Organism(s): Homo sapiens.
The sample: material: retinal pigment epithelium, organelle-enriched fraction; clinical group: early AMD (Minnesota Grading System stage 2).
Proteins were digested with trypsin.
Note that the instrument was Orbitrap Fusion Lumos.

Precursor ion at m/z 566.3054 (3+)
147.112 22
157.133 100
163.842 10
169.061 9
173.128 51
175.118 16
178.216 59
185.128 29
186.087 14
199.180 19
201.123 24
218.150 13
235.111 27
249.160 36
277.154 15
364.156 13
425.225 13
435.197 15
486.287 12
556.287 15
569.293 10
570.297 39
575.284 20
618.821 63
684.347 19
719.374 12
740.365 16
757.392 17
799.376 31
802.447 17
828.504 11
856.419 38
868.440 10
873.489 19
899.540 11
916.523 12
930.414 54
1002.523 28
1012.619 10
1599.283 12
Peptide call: AILYPHEAPSWTLAK
Reliability: near certain, 99%
Alternative assignments: none in contention
Precursor error: -2.4 ppm
Matched intensity: 38%
Organism: Homo sapiens
Fragment matches:
147.112 22 y_1
157.133 100 a_2
163.842 10 unknown
169.061 9 unknown
173.128 51 unknown
175.118 16 unknown
178.216 59 unknown
185.128 29 b_2
186.087 14 unknown
199.180 19 unknown
201.123 24 y_2-17
218.150 13 y_2
235.111 27 unknown
249.160 36 unknown
277.154 15 unknown
364.156 13 unknown
425.225 13 unknown
435.197 15 int PHEA
486.287 12 unknown
556.287 15 unknown
569.293 10 unknown
570.297 39 y_10(2+)
575.284 20 unknown
618.821 63 y_11(2+)
684.347 19 unknown
719.374 12 unknown
740.365 16 unknown
757.392 17 unknown
799.376 31 unknown
802.447 17 y_7
828.504 11 unknown
856.419 38 unknown
868.440 10 unknown
873.489 19 y_8
899.540 11 unknown
916.523 12 unknown
930.414 54 unknown
1002.523 28 y_9
1012.619 10 unknown
1599.283 12 unknown